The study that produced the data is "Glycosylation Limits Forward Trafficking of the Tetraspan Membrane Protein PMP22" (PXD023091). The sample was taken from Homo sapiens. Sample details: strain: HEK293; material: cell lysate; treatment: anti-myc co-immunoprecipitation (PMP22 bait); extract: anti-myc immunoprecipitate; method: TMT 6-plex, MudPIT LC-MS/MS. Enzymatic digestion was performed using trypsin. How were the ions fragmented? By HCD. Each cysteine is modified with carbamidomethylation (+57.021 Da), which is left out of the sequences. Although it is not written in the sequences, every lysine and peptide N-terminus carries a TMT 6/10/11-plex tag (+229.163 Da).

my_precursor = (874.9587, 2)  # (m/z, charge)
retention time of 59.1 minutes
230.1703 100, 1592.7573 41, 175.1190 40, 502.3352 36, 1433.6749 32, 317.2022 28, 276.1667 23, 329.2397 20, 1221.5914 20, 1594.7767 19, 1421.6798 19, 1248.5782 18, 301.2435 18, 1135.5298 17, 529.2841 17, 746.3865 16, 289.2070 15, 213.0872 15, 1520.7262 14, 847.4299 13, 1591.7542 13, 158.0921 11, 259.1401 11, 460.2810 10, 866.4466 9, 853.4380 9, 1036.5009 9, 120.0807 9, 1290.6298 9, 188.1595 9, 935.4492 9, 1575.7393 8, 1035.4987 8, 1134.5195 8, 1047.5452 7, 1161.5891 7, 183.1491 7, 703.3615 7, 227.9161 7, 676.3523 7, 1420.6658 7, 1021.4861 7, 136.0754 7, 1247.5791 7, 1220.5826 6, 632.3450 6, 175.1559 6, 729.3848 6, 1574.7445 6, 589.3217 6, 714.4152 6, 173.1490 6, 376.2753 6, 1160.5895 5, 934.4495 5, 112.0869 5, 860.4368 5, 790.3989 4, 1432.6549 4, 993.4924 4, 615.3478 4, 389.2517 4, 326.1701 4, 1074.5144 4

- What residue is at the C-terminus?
  Arginine, i.e. R.

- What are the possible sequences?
  VMENSSGTPDILTR
How sure: 99%
Runners-up: none close

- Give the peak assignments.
  175.1190 y1, 276.1667 y2, 389.2517 y3, 502.3352 y4, 714.4152 y6, 1160.5895 y11, 1420.6658 y13, 329.2397 b1, 460.2810 b2, 589.3217 b3, 703.3615 b4, 790.3989 b5, 934.4495 b7, 1035.4987 b8, 1247.5791 b10, 158.0921 y1-NH3, 259.1401 y2-NH3, 301.2435 a1, 866.4466 precursor-NH3 2+, 326.1701 internal-PDI, 112.0869 imm. R-NH3, 230.1703 tag ion, 1036.5009 b8 13C

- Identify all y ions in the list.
  y1, y2, y3, y4, y6, y11 and y13.

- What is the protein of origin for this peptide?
  Aurora kinase B (AURKB, Q96GD4), residues 57 to 70.

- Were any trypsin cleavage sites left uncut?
  Zero.